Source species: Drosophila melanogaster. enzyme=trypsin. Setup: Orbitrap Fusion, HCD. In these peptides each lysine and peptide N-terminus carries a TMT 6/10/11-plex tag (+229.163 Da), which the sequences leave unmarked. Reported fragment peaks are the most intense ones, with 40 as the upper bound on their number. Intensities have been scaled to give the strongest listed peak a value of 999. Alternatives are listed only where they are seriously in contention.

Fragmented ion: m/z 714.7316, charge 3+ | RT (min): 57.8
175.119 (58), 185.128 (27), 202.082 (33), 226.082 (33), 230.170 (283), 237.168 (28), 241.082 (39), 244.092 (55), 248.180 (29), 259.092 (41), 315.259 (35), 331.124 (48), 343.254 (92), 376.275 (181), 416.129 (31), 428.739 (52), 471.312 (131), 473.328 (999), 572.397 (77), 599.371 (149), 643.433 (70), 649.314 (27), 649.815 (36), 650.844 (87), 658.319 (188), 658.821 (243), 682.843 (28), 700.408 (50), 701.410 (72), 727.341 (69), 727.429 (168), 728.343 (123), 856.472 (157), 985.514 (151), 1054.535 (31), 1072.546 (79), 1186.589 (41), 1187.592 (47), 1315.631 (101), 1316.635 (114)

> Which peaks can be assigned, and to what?
int. IA 185.128 | int. SN 202.082 | int. NE-H2O 226.082 | intact tag 230.170 | y2²⁺ 237.168 | int. EE-H2O 241.082 | int. NE 244.092 | int. EE 259.092 | a1 315.259 | int. ESN 331.124 | b1 343.254 | y1 376.275 | b2 471.312 | y2 473.328 | y3 572.397 | b3 599.371 | y4 643.433 | b4 727.429 | b5 856.472 | b6 985.514 | b7-H2O 1054.535 | b7 1072.546 | b8 1186.589 | b8 M+1 1187.592 | b9 1315.631 | b9 M+1 1316.635

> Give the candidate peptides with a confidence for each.
LQQQEESNEIAAVPK - high

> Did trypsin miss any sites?
Count: 0.